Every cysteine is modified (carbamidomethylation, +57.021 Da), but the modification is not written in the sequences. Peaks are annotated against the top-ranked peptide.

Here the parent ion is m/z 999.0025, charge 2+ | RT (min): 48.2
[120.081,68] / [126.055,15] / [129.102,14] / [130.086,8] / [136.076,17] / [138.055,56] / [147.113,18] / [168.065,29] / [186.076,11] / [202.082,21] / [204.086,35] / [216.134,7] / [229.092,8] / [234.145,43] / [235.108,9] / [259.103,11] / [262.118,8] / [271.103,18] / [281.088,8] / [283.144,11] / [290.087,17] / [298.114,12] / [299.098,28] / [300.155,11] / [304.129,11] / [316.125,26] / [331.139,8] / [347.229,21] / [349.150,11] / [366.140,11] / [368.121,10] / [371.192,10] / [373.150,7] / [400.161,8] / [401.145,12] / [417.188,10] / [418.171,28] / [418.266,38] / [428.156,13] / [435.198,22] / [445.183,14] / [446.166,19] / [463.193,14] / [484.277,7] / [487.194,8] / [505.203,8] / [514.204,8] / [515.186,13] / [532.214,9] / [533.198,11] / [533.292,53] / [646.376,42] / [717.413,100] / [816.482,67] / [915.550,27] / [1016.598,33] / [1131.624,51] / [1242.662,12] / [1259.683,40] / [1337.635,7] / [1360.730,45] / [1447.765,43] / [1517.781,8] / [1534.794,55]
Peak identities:
y1	147.113
y2	234.145
y3	347.229
y4	418.266
y5	533.292
y6	646.376
y7	717.413
y8	816.482
y9	915.550
y10	1016.598
y11	1131.624
y12	1259.683
y13	1360.730
y14	1447.765
y15	1534.794
b2	202.082
b3	259.103
b4	316.125
b5	463.193
y1-H2O	129.102
y1-NH3	130.086
y2-H2O	216.134
y12-NH3	1242.662
b4-H2O	298.114
b4-NH3	299.098
b5-H2O	445.183
b5-NH3	446.166
b6-H2O	532.214
b6-NH3	533.198
a5	435.198
internal-NGG	229.092
internal-FS	235.108
internal-GGF	262.118
internal-ALD	300.155
internal-GGFS	349.150
internal-ALDA	371.192
immonium F	120.081
Ranking:
1. SNGGFSSTQDTVVALDALSK: 0.90
Calculated monoisotopic mass: 1995.9749 Da; Error: +7.8 ppm; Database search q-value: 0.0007; Observed mass: 1995.990 Da

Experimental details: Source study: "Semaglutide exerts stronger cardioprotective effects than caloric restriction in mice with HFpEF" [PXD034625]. organism=Mus musculus. The sample: material: blood plasma. Proteins were proteolysed with trypsin. Fragmented by HCD.